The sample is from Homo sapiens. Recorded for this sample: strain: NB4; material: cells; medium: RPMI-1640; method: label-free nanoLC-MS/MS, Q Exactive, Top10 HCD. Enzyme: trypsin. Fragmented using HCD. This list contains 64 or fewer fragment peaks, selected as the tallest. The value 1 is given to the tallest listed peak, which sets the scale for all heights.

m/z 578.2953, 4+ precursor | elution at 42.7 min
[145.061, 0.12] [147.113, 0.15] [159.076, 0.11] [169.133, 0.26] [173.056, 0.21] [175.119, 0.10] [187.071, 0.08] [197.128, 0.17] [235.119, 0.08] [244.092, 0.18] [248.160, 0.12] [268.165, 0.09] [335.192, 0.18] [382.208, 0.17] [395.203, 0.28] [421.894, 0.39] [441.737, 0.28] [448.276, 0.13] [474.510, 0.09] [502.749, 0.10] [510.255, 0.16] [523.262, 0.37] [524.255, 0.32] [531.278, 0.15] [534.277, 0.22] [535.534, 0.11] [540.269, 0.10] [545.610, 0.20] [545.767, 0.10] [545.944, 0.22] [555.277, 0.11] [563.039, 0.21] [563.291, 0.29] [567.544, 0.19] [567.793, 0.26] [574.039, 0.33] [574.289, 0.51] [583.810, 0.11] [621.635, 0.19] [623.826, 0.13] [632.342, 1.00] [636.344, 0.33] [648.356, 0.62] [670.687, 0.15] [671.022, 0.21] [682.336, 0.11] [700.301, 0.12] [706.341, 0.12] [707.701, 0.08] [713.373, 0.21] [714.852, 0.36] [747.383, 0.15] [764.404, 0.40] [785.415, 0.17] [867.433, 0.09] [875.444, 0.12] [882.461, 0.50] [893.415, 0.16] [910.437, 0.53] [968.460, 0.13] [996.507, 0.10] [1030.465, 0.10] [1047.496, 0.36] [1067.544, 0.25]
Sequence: [Carbamyl]-EQDQRPLHPVANPHAEISTK [secure, 99%]
PTMs: carbamylation on the N-terminus
Calculated monoisotopic mass: 2309.1513 Da
Share of listed intensity explained: 68%
Cleavages seen: 17 of 19
From protein: Cell growth-regulating nucleolar protein (LYAR, Q9NX58)
Fragment ions: a(1) (145.06), y(1) (147.11), int. PV-CO (169.13), b(1) (173.06), int. PV (197.13), int. HP (235.12), int. QD (244.09), y(2) (248.16), int. PVA (268.17), y(3) (335.19), int. PVAN (382.21), y(12)+++ (421.89), y(8)++ (441.74), y(4) (448.28), y(17)++++ (474.51), b(8)++ (524.26), y(10)++ (534.28), parent-NH3++++ (574.04), parent-NH3++++ M+1 (574.29), y(11)++ (583.81), b(16)+++ (621.64), y(12)-NH3++ (623.83), y(12)++ (632.34), y(6) (648.36), y(18)+++ (670.69), y(18)+++ M+1 (671.02), b(5) (700.30), b(12)-NH3++ (706.34), y(19)+++ (713.37), b(12)++ (714.85), y(7) (785.42), b(15)++ (867.43), y(8) (882.46), b(7)-NH3 (893.42), b(7) (910.44), y(9) (996.51), b(8)-NH3 (1030.47), b(8) (1047.50), y(10) (1067.54)